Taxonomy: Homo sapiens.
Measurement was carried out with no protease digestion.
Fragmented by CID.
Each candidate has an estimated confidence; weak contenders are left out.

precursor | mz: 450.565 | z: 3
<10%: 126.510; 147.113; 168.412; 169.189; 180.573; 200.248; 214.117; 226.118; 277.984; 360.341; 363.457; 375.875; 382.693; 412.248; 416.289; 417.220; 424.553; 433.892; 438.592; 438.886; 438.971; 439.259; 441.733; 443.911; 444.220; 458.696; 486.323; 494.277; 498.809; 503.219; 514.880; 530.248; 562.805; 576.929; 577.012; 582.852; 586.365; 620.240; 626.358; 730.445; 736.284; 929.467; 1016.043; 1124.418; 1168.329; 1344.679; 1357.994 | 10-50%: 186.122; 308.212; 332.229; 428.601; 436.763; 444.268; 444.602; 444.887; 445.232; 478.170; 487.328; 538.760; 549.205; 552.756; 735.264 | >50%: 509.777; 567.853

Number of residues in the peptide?
Its length is 13 residues.

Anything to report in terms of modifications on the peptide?
Modified: yes (cyclisation to pyroglutamate on the N-terminus).

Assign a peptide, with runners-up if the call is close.
  (-17.03)-QNHDAADKAAVVK | 99%

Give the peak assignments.
147.113 [y1], 308.212 [y6^2+], 416.289 [y4], 436.763 [y9^2+], 444.887 [precursor-NH3^3+], 458.696 [b9-H2O^2+], 478.170 [b4], 487.328 [y5], 494.277 [y10^2+], 503.219 [b10^2+], 549.205 [b5], 552.756 [b11^2+], 562.805 [y11^2+], 620.240 [b6], 730.445 [y7], 735.264 [b7]

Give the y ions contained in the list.
y1, y4, y5, y6, y7, y9, y10 and y11.

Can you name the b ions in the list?
b4, b5, b6, b7, b10 and b11.